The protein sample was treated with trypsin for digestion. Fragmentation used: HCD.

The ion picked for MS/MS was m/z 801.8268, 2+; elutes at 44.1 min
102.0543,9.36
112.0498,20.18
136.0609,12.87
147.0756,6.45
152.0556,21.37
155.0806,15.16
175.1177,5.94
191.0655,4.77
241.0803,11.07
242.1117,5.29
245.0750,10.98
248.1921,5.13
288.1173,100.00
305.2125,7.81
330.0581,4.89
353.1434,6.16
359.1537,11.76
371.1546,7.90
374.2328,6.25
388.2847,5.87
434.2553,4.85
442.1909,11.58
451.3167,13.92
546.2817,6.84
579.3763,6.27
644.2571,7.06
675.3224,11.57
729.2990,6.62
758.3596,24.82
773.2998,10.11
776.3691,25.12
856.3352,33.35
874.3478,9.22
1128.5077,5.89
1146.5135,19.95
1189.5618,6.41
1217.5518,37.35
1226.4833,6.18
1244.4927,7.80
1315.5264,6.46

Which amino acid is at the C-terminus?
That is aspartate (D).

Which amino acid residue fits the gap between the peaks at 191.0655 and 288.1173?
A residue mass of 97.0528, that of proline (P), matches the observed gap of 97.0518.

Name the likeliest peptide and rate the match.
(+304.21)-S(+79.97)GDETPGSEAPGD
Conf.: 99%

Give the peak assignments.
imm E = 102.05; internal PG = 155.08; y2 = 191.07; internal PGS = 242.11; internal DE = 245.08; y3 = 288.12; intact tag = 305.21; y4 = 359.15; internal PGSE = 371.15; internal PGSEA = 442.19; b3-H3PO4 = 546.28; b3 = 644.26; b4-H3PO4 = 675.32; y8 = 729.30; b4 = 773.30; b5-H3PO4 = 776.37; b5-H2O = 856.34; b5 = 874.35; b9-H3PO4 = 1146.51; b10-H3PO4 = 1217.55; b9-H2O = 1226.48; b9 = 1244.49; b10 = 1315.53

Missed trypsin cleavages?
None.

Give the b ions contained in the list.
b3, b4, b5, b9 and b10.